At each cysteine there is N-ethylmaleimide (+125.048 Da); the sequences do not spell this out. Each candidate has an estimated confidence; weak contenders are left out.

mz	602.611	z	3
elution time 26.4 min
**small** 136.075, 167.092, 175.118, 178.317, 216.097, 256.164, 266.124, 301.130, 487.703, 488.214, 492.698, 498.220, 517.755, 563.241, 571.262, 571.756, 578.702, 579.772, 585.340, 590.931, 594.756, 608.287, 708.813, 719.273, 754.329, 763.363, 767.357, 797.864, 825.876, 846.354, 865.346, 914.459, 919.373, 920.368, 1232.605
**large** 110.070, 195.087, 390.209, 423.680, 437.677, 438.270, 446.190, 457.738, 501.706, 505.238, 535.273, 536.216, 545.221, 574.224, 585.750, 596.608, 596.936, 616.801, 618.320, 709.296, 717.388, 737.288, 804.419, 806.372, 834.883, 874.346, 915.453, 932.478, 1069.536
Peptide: HGSYEYHQSVIDNTR (firm, 99%)
PTMs: none; Chemical formula: C77H112N24O27; Calculated monoisotopic mass: 1804.8129 Da; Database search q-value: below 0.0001; Precursor neutral mass: 1804.811 Da; Termini: one end was not made by the enzyme; Residues the ladder does not order: S3-E5, N13-T14
Fragment matches:
m/z 110.070: imm H
m/z 136.075: imm Y
m/z 167.092: a2
m/z 175.118: y1
m/z 195.087: b2
m/z 216.097: int(QS)
m/z 266.124: int(HQ)
m/z 301.130: int(YH)
m/z 390.209: y3
m/z 437.677: b7^2+
m/z 457.738: y8-18^2+
m/z 488.214: y4-17
m/z 492.698: b8-18^2+
m/z 501.706: b8^2+
m/z 505.238: y4
m/z 535.273: y9^2+
m/z 536.216: b9-18^2+
m/z 545.221: b9^2+
m/z 574.224: b5
m/z 585.750: b10-18^2+
m/z 594.756: b10^2+
m/z 596.608: p-18^3+
m/z 596.936: p-17^3+
m/z 608.287: y10-17^2+
m/z 616.801: y10^2+
m/z 618.320: y5
m/z 708.813: b12^2+
m/z 709.296: a6
m/z 717.388: y6
m/z 719.273: b6-18
m/z 737.288: b6
m/z 797.864: y13-17^2+
m/z 804.419: y7
m/z 806.372: y13^2+
m/z 825.876: y14-18^2+
m/z 834.883: y14^2+
m/z 846.354: a7
m/z 874.346: b7
m/z 914.459: y8-18
m/z 915.453: y8-17
m/z 932.478: y8
m/z 1069.536: y9
m/z 1232.605: y10

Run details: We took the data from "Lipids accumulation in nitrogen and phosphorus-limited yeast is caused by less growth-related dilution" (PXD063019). Organisms in this study: Yarrowia lipolytica and Rhodotorula toruloides. Conditions of this sample: strain: IFO0880; material: cells; method: label-free data-dependent acquisition, Orbitrap Fusion Lumos. For digestion, trypsin was used. Peptide fragmentation: HCD.